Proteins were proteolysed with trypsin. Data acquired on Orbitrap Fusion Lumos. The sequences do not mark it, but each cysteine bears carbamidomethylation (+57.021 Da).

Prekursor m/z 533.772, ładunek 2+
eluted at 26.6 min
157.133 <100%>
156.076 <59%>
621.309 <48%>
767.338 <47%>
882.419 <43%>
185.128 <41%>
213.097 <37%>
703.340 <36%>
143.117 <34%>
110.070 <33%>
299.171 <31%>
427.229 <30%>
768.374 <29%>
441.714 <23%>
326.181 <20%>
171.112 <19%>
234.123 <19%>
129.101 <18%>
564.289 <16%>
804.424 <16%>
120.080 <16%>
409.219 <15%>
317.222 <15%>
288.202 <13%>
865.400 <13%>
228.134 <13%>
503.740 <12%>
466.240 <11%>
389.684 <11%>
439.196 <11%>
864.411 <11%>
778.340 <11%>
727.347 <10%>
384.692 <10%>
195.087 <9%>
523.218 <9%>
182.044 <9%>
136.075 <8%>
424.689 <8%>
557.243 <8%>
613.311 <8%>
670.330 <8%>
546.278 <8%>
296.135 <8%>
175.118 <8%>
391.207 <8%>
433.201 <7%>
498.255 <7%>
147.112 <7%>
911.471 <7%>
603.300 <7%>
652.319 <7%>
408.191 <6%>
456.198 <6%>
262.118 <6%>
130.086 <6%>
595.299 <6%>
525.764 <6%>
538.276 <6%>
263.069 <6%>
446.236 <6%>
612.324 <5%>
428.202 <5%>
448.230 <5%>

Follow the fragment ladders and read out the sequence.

Converting the precursor at m/z 533.772 (2+) to neutral mass gives 1065.529 Da.

y series, read from the C-terminus, starting from water plus a proton (19.018):
y1 156.076: +137.058 = H
y2 213.097: +57.021 = G
y3 326.181: +113.084 = L/I
y4 427.229: +101.048 = T
y5 564.289: +137.060 = H
y6 621.309: +57.020 = G
y7 768.374: +147.065 = F
y8 882.419: +114.045 = N
Intact peptide (MH+) less the final y ion: 184.12 = a gap, perhaps A + L/I

The b series is read from the N-terminus and starts from a proton (1.007):
b2 185.128: +184.121 = a gap, perhaps A + L/I
b3 299.171: +114.043 = N
b4 446.236: +147.065 = F
b? 911.471: +465.235 = a gap (residues unknown)
Delta mass, final b ion to full peptide (MH+ minus water): 137.06 = H

Reading, N- to C-terminus: [184.121]NFGHTLGH (unresolved stretches are given as masses). L is written for L/I.

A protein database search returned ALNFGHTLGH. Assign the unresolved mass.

The gap of 184.121 is AL, calculated 184.121.
The peptide's calculated mass is 1065.536 Da.

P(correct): 99%
Matched peaks:
ion	m/z
y1	156.08
y2	213.10
y3	326.18
y4	427.23
y5	564.29
y6	621.31
y7	768.37
y7(2+)	384.69
y8	882.42
y8(2+)	441.71
y9(2+)	498.26
b2	185.13
b3	299.17
b4	446.24
b9	911.47
y2-H2O	195.09
y4-H2O	409.22
y5-H2O	546.28
y6-H2O	603.30
y8-H2O	864.41
y8-NH3	865.40
y8-NH3(2+)	433.20
a2	157.13
int(LG-CO)	143.12
int(LG)	171.11
int(LN)	228.13
int(NF-CO)	234.12
int(NF)	262.12
int(GHT)	296.14
int(NFGH)	456.20
imm. H	110.07
imm. F	120.08